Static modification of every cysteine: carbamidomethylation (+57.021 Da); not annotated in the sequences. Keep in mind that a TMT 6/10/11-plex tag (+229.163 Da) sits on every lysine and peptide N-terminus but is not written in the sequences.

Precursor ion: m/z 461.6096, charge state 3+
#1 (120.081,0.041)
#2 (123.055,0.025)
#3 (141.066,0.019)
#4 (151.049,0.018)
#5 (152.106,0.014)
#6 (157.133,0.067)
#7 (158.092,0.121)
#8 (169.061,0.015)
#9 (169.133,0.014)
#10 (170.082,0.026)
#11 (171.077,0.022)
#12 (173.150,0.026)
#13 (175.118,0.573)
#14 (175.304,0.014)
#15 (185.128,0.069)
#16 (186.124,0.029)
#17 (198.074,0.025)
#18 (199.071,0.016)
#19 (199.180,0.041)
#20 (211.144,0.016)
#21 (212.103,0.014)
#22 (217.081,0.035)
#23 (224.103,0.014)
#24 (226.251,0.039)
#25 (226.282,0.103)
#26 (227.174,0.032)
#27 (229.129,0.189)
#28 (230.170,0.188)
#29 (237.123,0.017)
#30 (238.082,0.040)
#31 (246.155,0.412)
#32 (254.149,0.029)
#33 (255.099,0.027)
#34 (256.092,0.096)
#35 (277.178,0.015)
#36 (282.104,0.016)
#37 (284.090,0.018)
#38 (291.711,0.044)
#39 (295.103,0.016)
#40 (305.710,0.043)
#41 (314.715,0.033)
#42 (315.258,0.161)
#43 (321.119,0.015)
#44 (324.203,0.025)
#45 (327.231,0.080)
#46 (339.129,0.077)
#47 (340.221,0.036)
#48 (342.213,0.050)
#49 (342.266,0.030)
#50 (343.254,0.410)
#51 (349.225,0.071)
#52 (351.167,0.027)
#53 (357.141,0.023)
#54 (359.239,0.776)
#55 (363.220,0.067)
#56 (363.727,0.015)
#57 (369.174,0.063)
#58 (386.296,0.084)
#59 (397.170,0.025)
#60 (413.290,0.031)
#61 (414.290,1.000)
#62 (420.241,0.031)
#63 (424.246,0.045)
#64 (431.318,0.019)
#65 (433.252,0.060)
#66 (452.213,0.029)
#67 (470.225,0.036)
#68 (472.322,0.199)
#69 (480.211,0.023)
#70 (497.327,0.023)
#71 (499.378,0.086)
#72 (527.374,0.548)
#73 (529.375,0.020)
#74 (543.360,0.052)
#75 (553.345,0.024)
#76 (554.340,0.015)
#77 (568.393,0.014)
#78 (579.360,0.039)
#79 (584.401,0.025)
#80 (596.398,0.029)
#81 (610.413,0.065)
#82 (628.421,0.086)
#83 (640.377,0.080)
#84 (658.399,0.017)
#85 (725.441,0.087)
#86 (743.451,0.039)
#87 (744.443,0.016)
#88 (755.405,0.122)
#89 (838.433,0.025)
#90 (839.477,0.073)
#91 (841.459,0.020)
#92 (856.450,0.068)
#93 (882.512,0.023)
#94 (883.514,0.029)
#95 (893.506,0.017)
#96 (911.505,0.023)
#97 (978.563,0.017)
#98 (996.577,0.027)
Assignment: IALTDN[Ammonia-loss]ALIAR
Estimated probability: 0.90
Mods: ammonia loss on N6; Calculated monoisotopic mass: 1381.8132 Da; Intensity explained: 74%; Bonds covered: 10 of 10; Protein match: Large ribosomal subunit protein uL30 (RPL7, P18124); Taxon: Homo sapiens; Stretches of unproven order: none
Fragment ions: y1 at 175.118 | y2 at 246.155 | y3 at 359.239 | y4 at 472.322 | y5 at 543.360 | y6 at 640.377 | y7 at 755.405 | y8 at 856.450 | b1 at 343.254 | b2 at 414.290 | b3 at 527.374 | b4 at 628.421 | b5 at 743.451 | b7 at 911.505 | y1-NH3 at 158.092 | y2-NH3 at 229.129 | y3-NH3 at 342.213 | y8-H2O at 838.433 | b4-H2O at 610.413 | b5-H2O at 725.441 | a1 at 315.258 | a2 at 386.296 | a3 at 499.378 | internal N[Ammonia-loss]A-CO at 141.066 | internal AL-CO at 157.133 | internal N[Ammonia-loss]A at 169.061 | internal AL at 185.128 | internal TD-H2O at 199.071 | internal LI-CO at 199.180 | internal TD at 217.081 | internal LI at 227.174 | internal DN[Ammonia-loss]A at 284.090 | internal DN[Ammonia-loss]AL at 397.170 | intact tag at 230.170

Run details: The analysed material came from Homo sapiens. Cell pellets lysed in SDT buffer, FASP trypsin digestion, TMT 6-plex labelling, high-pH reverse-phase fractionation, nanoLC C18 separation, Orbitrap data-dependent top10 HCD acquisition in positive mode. Experimental condition: strain: SaOS-2; material: osteosarcoma cells; tmt mix: MST4 overexpression and empty vector control, three replicates each. Proteins were proteolysed with trypsin. The mass spectrometer used was Orbitrap Fusion, with HCD as the fragmentation method.